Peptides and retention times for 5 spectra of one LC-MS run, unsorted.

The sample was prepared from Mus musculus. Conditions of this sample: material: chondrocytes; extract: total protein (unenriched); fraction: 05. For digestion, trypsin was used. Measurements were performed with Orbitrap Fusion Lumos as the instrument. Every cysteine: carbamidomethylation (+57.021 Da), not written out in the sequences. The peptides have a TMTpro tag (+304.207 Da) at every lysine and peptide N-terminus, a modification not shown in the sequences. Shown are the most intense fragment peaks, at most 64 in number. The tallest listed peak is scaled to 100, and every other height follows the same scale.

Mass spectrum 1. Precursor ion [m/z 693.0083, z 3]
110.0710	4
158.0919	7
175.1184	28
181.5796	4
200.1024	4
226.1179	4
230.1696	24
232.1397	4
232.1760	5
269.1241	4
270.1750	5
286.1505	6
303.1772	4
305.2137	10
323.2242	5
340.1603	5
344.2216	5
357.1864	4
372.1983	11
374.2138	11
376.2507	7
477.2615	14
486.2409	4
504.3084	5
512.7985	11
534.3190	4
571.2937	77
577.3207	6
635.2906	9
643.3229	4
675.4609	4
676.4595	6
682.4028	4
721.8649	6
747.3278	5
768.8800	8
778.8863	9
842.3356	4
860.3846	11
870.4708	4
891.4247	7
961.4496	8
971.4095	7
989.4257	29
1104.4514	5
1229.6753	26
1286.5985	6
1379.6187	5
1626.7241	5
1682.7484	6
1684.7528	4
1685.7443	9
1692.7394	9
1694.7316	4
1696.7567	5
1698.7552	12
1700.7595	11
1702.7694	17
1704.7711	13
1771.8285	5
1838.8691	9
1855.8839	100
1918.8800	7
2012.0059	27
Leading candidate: GDKDESSDGGM[+15.9949]AQR
Confidence: 99%
Other contenders: -
Ions assigned:
- y1-NH3, 158.0919
- y1, 175.1184
- y2-NH3, 286.1505
- y2, 303.1772
- whole tag, 305.2137
- y3-NH3, 357.1864
- y3, 374.2138
- b2, 477.2615
- b4^2+, 512.7985
- y6-CH4SO, 571.2937
- b5^2+, 577.3207
- y6, 635.2906
- b8^2+, 721.8649
- b10^2+, 778.8863
- y9-CH4SO, 860.3846
- y10-CH4SO, 989.4257
- y11-CH4SO, 1104.4514
- y13-NH3, 1698.7552
Elution time: 25.6 minutes

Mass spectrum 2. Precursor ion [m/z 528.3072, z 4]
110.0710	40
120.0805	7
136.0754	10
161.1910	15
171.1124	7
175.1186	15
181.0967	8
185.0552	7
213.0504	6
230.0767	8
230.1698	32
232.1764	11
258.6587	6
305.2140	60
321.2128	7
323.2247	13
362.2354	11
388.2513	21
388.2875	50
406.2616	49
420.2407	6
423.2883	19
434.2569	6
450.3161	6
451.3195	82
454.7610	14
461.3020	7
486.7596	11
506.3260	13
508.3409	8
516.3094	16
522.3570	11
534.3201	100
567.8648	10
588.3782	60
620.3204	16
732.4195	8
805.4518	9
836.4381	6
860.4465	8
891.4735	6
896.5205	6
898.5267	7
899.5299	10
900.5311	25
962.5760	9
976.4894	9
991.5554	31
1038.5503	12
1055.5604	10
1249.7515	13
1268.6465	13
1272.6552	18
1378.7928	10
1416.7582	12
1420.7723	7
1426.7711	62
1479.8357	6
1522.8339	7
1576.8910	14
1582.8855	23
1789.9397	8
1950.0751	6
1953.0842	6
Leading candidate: TQPTEDNKHK
Confidence: 99%
Other contenders: -
Ions assigned:
- immonium H, 110.0710
- whole tag, 305.2140
- b1, 406.2616
- y1, 451.3195
- a2, 506.3260
- b2-H2O, 516.3094
- b2, 534.3201
- y4^2+, 567.8648
- y2, 588.3782
- b4, 732.4195
- b6, 976.4894
- y5, 1249.7515
- y6, 1378.7928
- y7, 1479.8357
- b8, 1522.8339
- y8, 1576.8910
Elution time: 33.5 minutes

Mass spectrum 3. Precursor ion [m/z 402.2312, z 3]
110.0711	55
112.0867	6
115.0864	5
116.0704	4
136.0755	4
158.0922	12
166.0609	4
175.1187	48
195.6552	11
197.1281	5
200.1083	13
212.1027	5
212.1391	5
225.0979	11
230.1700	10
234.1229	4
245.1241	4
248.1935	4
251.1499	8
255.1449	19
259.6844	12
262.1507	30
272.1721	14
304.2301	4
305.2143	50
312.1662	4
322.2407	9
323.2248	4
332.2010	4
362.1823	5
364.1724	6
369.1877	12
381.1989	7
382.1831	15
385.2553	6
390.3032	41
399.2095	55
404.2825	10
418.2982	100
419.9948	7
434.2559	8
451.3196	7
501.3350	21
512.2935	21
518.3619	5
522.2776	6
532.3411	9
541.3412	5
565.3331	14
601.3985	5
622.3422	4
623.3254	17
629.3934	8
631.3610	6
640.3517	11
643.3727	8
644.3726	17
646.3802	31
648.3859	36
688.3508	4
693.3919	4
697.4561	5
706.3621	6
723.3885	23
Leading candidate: IM[+15.9949]QIHSR
Confidence: 99%
Other contenders: -
Ions assigned:
- immonium H, 110.0711
- immonium R-NH3, 112.0867
- y1-NH3, 158.0922
- y1, 175.1187
- y3^2+, 200.1083
- int(HS), 225.0979
- y2-NH3, 245.1241
- int(IH), 251.1499
- y2, 262.1507
- whole tag, 305.2143
- y5-NH3^2+, 312.1662
- y3-H2O, 381.1989
- y3-NH3, 382.1831
- a1, 390.3032
- y3, 399.2095
- b1, 418.2982
- b2-CH4SO, 501.3350
- y4, 512.2935
- b2, 565.3331
- y5-H2O, 622.3422
- y5-NH3, 623.3254
- b3-CH4SO, 629.3934
- y5, 640.3517
- b3, 693.3919
- y6-CH4SO, 723.3885
Elution time: 35.7 minutes

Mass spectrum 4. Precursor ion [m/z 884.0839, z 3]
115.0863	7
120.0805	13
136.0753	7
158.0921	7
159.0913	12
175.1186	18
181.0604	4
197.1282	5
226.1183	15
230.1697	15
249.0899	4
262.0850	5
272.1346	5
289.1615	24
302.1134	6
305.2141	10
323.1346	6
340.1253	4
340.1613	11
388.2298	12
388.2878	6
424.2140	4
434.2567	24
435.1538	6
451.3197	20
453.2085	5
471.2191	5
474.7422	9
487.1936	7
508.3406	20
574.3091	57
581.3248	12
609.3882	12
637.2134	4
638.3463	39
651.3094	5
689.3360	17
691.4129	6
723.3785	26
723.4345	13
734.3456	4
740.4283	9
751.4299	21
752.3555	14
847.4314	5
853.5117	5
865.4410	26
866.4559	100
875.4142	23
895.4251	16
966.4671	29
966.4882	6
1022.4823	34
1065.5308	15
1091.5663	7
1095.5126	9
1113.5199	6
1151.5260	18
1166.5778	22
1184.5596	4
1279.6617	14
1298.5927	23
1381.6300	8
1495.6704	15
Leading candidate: EFGIDPQNM[+15.9949]FEFWDWVGGR
Confidence: 99%
Other contenders: -
Ions assigned:
- immonium F, 120.0805
- y1-NH3, 158.0921
- immonium W, 159.0913
- y1, 175.1186
- int(PQ), 226.1183
- int(NM[+15.9949]), 262.0850
- y3-NH3, 272.1346
- y3, 289.1615
- int(WD), 302.1134
- whole tag, 305.2141
- int(PQN), 340.1613
- y4, 388.2298
- b1, 434.2567
- int(PQNM[+15.9949]), 487.1936
- y5, 574.3091
- b2, 581.3248
- b3, 638.3463
- y6, 689.3360
- a4, 723.4345
- b4, 751.4299
- b5, 866.4559
- y7, 875.4142
- y8, 1022.4823
- b7, 1091.5663
- y9, 1151.5260
- y10, 1298.5927
- y11-CH4SO, 1381.6300
- y12-CH4SO, 1495.6704
Looks chimeric with: ADCTITM[+15.9949]ADSDLLALMTGK/3 at m/z 884.46, with y1 451.3197, y2 508.3406, y3 609.3882, b3 651.3094, y4 740.4283, b4 752.3555, y5 853.5117, b5 865.4410, b6 966.4882, b7 1113.5199, b8 1184.5596
Elution time: 125.5 minutes

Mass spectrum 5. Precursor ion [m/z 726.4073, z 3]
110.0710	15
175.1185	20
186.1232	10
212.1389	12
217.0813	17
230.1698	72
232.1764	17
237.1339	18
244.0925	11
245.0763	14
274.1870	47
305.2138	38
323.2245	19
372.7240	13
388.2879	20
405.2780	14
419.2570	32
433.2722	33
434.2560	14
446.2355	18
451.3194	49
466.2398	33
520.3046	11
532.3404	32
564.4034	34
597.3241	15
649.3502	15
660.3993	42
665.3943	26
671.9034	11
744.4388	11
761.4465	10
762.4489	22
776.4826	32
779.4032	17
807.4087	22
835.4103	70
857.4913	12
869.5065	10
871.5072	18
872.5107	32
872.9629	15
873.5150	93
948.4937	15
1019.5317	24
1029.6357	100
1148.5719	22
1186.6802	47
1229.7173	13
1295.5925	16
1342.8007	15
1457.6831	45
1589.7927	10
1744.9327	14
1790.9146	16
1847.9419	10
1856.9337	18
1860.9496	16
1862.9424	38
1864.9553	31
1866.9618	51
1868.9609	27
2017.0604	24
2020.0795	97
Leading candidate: QSEADLAEPRPDLK
Confidence: 99%
Other contenders: -
Ions assigned:
- whole tag, 305.2138
- a1, 405.2780
- b1, 433.2722
- y1, 451.3194
- int(PRPD), 466.2398
- b2, 520.3046
- y2, 564.4034
- b3, 649.3502
- y9^2+, 671.9034
- y4, 776.4826
- b12^2+, 807.4087
- b5, 835.4103
- b6, 948.4937
- b7, 1019.5317
- y6, 1029.6357
- b8, 1148.5719
- y8, 1229.7173
- y9, 1342.8007
- y13, 1744.9327
Elution time: 63.8 minutes